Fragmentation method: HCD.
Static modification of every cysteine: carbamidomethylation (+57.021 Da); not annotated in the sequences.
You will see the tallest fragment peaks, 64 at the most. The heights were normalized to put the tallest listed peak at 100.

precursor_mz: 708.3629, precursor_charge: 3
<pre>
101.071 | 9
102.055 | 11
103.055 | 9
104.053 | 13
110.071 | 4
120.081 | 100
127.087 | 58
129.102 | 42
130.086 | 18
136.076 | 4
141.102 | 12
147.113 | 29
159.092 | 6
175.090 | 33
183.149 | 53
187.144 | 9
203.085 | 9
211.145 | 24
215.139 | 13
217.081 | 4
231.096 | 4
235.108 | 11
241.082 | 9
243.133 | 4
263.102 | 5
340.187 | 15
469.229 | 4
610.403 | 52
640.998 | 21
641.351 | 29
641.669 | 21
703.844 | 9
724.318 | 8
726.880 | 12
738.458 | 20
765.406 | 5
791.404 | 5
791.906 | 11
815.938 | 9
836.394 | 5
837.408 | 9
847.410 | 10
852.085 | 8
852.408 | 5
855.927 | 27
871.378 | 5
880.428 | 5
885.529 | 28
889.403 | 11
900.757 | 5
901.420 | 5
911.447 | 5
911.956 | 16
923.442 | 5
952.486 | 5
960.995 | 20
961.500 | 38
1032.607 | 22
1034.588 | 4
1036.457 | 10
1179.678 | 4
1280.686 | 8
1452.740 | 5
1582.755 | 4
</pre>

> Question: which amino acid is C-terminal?
Lysine, K.

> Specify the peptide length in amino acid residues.
18 residues in total.

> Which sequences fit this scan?
AMPLEEGDTFFFQPRPLK, 99%

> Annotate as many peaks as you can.
101.071 → imm. Q
102.055 → imm. E
104.053 → imm. M
120.081 → imm. F
129.102 → y1-H2O
130.086 → y1-NH3
147.113 → y1
175.090 → a2
183.149 → internal-PL-CO
203.085 → b2
211.145 → internal-PL
215.139 → internal-LE-CO
217.081 → internal-DT
243.133 → internal-LE
340.187 → internal-PLE
469.229 → internal-PLEE
610.403 → y5
640.998 → y16+++
726.880 → y12++
738.458 → y6
791.404 → y13++
847.410 → y14-NH3++
855.927 → y14++
885.529 → y7
923.442 → b16-H2O++
952.486 → y16-NH3++
960.995 → y16++
961.500 → y16++ isotope
1032.607 → y8
1179.678 → y9